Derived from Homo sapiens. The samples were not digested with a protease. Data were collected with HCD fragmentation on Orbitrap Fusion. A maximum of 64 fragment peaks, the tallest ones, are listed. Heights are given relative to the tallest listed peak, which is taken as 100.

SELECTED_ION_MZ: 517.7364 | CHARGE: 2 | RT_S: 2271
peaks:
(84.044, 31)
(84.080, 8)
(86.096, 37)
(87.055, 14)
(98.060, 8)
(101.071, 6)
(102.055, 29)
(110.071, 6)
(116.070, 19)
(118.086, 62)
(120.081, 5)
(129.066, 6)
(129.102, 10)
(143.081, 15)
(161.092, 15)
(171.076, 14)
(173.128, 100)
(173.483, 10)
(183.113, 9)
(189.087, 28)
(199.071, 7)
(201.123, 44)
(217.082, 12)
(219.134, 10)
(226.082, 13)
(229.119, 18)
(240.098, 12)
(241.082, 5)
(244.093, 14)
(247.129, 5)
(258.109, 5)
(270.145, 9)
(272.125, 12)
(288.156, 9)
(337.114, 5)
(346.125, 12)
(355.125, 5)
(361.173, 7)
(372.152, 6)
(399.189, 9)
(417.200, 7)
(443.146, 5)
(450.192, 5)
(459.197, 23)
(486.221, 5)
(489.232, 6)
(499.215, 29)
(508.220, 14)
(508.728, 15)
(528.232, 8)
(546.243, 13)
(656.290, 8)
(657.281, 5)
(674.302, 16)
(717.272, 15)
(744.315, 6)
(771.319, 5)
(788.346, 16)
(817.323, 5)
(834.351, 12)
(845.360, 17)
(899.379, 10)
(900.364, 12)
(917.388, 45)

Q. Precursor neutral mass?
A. 1033.458 Da, which is the difference m/z − 1.00728 multiplied by 2.

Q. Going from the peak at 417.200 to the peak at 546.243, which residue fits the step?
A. Subtraction gives 129.043, which matches the residue mass of glutamate (E) (129.043).

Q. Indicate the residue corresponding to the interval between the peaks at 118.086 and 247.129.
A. The distance between the peaks is 129.043, which fits the residue mass of glutamate (E), 129.043.

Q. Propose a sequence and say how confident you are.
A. SLSEEQNEV
Assignment confidence: secure

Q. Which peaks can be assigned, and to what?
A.
ion	m/z
a2	173.128
y1	118.086
b8	917.388
b2	201.123
imm L/I	86.096
imm E-H2O	84.044
imm E	102.055
internal-SE-CO	189.087
y2-H2O	229.119
b6	674.302
b7	788.346
prec-H2O(2+)	508.728
internal-NE	244.093
imm N	87.055
b5	546.243
internal-NE-H2O	226.082
internal-SE	217.082
internal-EQ-H2O	240.098
b8-NH3	900.364
internal-SEE	346.125
y7	834.351
b8-H2O	899.379
b3-H2O	270.145
b4-H2O	399.189
b2-H2O	183.113
b3	288.156
b6-H2O	656.290
b5-H2O	528.232
y3	361.173
internal-SE-H2O	199.071
b4	417.200
imm Q	101.071
y4	489.232
internal-EQN	372.152
y2	247.129
y7-NH3	817.323
b7-NH3	771.319
b6-NH3	657.281
internal-EQ	258.109

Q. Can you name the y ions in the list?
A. y1, y2, y3, y4 and y7.